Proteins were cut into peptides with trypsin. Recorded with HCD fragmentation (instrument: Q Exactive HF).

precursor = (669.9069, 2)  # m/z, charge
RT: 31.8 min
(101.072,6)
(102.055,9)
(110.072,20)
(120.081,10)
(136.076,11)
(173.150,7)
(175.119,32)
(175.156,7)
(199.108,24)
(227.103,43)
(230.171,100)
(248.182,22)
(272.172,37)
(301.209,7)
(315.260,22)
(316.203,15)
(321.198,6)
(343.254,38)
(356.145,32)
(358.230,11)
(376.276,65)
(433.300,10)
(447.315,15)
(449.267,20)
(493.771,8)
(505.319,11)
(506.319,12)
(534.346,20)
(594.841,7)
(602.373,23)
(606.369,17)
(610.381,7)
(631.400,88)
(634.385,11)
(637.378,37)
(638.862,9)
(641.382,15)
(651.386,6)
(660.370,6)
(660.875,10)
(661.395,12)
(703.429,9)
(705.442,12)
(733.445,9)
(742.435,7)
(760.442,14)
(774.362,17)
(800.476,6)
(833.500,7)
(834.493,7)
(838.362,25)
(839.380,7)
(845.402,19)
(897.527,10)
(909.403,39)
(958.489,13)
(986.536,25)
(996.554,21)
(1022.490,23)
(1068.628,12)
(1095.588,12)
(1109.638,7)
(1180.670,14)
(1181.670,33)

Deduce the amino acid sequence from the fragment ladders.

Precursor record: m/z 669.9069 | charge 2+ | neutral mass 1337.799 Da.

y fragments, read from the C-terminus, starting with one water and one proton (19.018):
y1 376.276: +357.258 = K(+229.16)
y2 505.319: +129.043 = E
y3 606.369: +101.050 = T
y4 705.442: +99.073 = V
y5 833.500: +128.058 = Q
y6 996.554: +163.054 = Y
Last y ion to whole peptide (MH+): 342.25 = L/I with the terminal +229.16

b ladder, read from the N-terminal end, beginning with a proton (1.007):
b1 343.254: +342.247 = L/I with the terminal +229.16
b2 506.319: +163.065 = Y
b3 634.385: +128.066 = Q
b4 733.445: +99.060 = V
b5 834.493: +101.048 = T
MH+ - H2O - last b ion: 486.30 = a gap, perhaps E + K(+229.16)

The matching peptide is [+229.1629]-IYQVTEK[+229.1629]; 1337.796 Da is its calculated mass. Caveat: nothing in these steps tells L from I.

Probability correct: 99%
Peaks accounted for: cleaved tag (230.171), y1 (376.276), b1 (343.254), a1 (315.260), y6 (996.554), y3 (606.369), b2 (506.319), y4 (705.442), p-17^2 (661.395), Y immonium (136.076), b3 (634.385), y2 (505.319), b4 (733.445), E immonium (102.055), b5 (834.493), y5 (833.500), Q immonium (101.072)